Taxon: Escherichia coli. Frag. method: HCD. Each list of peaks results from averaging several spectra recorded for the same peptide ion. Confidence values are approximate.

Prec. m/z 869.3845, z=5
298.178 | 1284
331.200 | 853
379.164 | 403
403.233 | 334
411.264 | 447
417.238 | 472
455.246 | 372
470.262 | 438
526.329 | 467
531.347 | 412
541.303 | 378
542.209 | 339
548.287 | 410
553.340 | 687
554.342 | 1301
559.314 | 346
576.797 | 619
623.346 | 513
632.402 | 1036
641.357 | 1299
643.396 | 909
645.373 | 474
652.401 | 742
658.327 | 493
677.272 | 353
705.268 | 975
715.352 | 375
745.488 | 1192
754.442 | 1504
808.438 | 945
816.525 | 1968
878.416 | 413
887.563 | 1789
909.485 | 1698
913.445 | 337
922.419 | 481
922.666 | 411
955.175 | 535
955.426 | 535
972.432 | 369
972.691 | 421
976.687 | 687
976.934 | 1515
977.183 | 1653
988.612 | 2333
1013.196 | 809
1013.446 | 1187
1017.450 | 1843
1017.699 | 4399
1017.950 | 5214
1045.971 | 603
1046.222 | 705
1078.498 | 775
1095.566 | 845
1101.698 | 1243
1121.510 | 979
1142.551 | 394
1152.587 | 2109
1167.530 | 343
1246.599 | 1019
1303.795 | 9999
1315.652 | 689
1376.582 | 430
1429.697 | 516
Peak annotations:
- 403.233: y3 +LDR
- 645.373: y5 +NK
- 808.438: y6 +Y
- 909.485: y7 +T
- 455.246: y7^2+
- 1095.566: y8 +W
- 548.287: y8^2+
- 1152.587: y9 +G
- 576.797: y9^2+
- 1315.652: y10 +Y
- 658.327: y10^2+
- 1429.697: y11 +N
- 715.352: y11^2+
- 1142.551: y18^2+
- 1121.510: y28^3+
Candidate: YLYSMGEHPSTSDQDNSFKTDDFTFNYGWTYNKLDR (confidence 0.90)
PTMs: none; Molecular formula: C194H268N48O65S; Intensity explained: 16%; Backbone bonds with an ion: 10 of 35; Protein: Outer membrane protein assembly factor BamA (bamA, P0A940); Location: 548-583; Stretches of unproven order: Y1-H8, P9-F18, K19-F25, N32-K33, L34-R36